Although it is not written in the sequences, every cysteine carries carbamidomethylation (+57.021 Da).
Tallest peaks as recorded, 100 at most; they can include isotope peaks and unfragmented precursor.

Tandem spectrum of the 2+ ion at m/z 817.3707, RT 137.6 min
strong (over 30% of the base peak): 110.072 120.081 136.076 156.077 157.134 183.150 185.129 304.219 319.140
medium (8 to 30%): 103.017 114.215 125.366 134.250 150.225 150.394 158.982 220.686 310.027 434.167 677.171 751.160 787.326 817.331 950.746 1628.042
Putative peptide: IAENNDLLWMDYH
ID confidence: 70%
Measured neutral mass: 1632.727 Da
Labelled peaks:
* 110.072 = Imm-H
* 136.076 = Imm-Y
* 156.077 = y1
* 157.134 = a2
* 185.129 = b2
* 319.140 = y2
* 434.167 = y3

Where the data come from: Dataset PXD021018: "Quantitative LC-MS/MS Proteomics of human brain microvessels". The sample material stems from Homo sapiens. Conditions of this sample: material: brain microvessels; extract: tryptic peptides (FASP). Protease for the digest: trypsin. Instrument: Q Exactive HF, HCD.